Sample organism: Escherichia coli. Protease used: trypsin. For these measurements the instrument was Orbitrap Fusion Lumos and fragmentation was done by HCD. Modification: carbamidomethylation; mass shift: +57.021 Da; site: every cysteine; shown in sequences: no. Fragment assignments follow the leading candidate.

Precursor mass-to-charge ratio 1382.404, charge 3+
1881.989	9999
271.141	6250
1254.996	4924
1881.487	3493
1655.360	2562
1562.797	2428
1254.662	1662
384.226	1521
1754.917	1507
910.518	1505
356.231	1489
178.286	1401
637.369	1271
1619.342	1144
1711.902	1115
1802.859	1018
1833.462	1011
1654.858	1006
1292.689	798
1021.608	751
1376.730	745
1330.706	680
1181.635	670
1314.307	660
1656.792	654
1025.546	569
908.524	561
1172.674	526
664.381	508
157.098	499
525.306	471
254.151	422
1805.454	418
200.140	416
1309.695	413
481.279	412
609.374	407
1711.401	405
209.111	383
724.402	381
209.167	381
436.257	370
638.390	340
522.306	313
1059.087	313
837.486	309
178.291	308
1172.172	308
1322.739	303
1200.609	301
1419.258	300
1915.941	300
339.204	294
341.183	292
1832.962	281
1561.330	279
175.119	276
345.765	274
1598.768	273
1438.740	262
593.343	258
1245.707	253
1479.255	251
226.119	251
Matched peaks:
mz,ion
175.12,y1
522.31,y4
593.34,y5
664.38,y6
910.52,y8
1025.55,y9
1181.64,y11
1309.70,y12
1438.74,y13
1598.77,y14
1802.86,y16
1915.94,y17
1200.61,y21++
1562.80,y28++
1619.34,y29++
1654.86,y30++
1711.40,y31++
1754.92,y32++
1832.96,y34++
1881.49,y35++
157.10,b2
271.14,b3
384.23,b4
481.28,b5
637.37,b7
724.40,b8
837.49,b9
908.52,b10
1021.61,b11
1059.09,b21++
1172.17,b23++
1245.71,b24++
1172.67,b13-NH3
356.23,a4
609.37,a7
1376.73,prec-NH3+++
254.15,internal PGV
341.18,internal PGVS
525.31,internal PGVSIA
1655.36,y30++ M+1
1711.90,y31++ M+1
1833.46,y34++ M+1
1881.99,y35++ M+1
Interpretation: GVNLPGVSIALPALAEKDKQDLIFGCEQGVDFVAASFIR
Certainty: confident
Modifications: only the fixed ones | Formula: C187H298N48O56S | Calculated monoisotopic mass: 4144.1667 Da | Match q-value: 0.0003 | Protein's organism: Escherichia coli | Observed mass: 4144.190 Da